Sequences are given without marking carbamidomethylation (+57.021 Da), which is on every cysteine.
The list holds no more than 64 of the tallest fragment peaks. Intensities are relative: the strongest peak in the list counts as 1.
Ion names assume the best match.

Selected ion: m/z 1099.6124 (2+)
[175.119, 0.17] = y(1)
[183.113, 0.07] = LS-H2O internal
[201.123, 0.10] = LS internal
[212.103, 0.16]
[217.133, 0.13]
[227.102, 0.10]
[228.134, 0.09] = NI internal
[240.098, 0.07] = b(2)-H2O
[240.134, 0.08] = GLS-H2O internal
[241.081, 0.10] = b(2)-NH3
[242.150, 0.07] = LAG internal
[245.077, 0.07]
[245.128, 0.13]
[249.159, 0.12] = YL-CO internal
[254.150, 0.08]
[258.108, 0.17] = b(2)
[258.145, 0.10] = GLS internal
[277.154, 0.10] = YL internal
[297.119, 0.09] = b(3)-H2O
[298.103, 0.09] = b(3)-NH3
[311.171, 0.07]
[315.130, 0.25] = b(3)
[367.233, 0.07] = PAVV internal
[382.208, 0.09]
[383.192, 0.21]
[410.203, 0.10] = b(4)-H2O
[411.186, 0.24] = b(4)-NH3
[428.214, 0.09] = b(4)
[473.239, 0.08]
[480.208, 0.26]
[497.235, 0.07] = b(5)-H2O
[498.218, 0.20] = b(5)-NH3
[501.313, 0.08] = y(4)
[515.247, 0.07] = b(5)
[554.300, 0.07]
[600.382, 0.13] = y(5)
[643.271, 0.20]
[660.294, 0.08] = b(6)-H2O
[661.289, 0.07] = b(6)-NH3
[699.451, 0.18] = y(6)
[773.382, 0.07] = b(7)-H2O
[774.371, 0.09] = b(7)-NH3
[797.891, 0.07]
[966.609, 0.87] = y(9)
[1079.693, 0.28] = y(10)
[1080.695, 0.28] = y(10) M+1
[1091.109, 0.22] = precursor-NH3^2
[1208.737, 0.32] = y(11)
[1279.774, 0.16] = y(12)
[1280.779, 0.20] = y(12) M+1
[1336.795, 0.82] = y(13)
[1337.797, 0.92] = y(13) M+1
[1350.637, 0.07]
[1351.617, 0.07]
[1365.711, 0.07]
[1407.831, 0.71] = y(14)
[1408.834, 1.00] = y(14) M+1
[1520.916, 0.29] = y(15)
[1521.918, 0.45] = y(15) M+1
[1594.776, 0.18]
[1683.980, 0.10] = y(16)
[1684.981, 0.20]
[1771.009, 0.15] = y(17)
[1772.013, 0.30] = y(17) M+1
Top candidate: QEGLSYLAGAELPAVVVNIVR
Match probability: 99%
Modifications: none; Elemental formula: C99H164N26O30; Calculated monoisotopic mass: 2197.2107 Da; Precursor error: -0.2 ppm; Bond coverage: 15 of 20; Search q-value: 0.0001; Protein: Pyruvate flavodoxin/ferredoxin oxidoreductase domain protein (Cthe_0866, A3DDS1); Species: Acetivibrio thermocellus; Residues whose order the peaks leave open: Q1-E2, P13-V15, N18-V20

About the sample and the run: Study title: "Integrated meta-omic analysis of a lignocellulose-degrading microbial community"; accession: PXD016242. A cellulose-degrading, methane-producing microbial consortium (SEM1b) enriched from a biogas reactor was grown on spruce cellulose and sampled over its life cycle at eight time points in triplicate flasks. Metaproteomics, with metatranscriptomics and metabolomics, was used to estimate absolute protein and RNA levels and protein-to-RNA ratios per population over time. The digesting enzyme was trypsin. The instrument was Q Exactive, and the fragmentation method was HCD.